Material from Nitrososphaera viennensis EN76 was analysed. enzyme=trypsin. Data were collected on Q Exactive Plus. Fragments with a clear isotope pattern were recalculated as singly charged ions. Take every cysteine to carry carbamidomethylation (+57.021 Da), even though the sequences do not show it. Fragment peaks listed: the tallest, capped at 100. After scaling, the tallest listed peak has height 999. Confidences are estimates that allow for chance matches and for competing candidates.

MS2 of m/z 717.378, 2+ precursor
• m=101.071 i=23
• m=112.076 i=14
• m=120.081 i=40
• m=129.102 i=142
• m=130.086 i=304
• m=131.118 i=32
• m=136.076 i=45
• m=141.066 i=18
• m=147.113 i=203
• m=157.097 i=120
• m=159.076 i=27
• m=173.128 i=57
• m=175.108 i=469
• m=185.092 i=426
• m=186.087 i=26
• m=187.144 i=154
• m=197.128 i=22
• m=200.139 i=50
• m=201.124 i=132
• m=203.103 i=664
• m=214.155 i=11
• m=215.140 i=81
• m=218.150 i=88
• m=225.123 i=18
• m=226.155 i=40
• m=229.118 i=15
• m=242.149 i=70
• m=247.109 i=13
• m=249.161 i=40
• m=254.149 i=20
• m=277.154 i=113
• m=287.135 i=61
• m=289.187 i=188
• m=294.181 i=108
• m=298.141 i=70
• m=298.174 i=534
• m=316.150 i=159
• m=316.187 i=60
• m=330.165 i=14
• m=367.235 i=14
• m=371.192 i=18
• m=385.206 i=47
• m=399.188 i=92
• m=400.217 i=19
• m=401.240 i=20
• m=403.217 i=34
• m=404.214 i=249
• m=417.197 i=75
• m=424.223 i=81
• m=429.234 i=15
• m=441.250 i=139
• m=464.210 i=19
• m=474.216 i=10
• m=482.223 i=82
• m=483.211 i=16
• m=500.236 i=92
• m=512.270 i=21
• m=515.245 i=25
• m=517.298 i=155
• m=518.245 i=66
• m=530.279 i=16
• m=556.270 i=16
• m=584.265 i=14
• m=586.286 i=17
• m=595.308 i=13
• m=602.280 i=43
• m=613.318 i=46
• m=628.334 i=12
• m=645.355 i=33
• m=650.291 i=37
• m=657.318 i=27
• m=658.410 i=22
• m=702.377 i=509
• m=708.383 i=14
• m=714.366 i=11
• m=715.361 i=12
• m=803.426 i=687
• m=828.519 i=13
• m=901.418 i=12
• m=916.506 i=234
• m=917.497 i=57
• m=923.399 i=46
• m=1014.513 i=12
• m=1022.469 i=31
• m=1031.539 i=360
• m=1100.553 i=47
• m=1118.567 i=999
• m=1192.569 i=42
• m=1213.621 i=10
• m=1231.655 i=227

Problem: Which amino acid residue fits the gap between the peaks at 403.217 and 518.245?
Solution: The gap is 115.028, which matches aspartate (D), residue mass 115.027.

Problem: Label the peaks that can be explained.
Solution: 1118.567 [y11] | 803.426 [y8] | 203.103 [b2] | 298.174 [b3-H2O] | 702.377 [y7] | 175.108 [a2] | 185.092 [b2-H2O] | 1031.539 [y10] | 130.086 [y1-NH3] | 404.214 [y4] | 916.506 [y9] | 1231.655 [y12] | 147.113 [y1] | 289.187 [y3] | 316.150 [internal ISD] | 517.298 [y5] | 187.144 [internal TI-CO] | 129.102 [y1-H2O] | 201.124 [y2-NH3] | 500.236 [b5-H2O] | 218.150 [y2] | 215.140 [internal TI] | 417.197 [internal TISD] | 242.149 [internal QI] | 298.141 [internal ISD-H2O] | 518.245 [b5] | 287.135 [internal TGQ] | 316.187 [b3] | 200.139 [y2-H2O] | 1100.553 [y11-H2O] | 385.206 [b4-H2O] | 613.318 [b6-H2O] | 403.217 [b4] | 645.355 [y6] | 159.076 [internal TG] | 186.087 [internal GQ] | 101.071 [imm. Q] | 197.128 [internal TI-H2O] | 400.217 [internal LTGQ] | 141.066 [internal TG-H2O] | 371.192 [internal IDAA] | 429.234 [internal ISDL] | 229.118 [internal DL] | 330.165 [internal DLT] | 1014.513 [y10-NH3] | 628.334 [y6-NH3] | 714.366 [b7-H2O] | 214.155 [internal QI-CO]

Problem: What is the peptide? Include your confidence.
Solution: TTISDLTGQIDAAK
Est. probability: 99%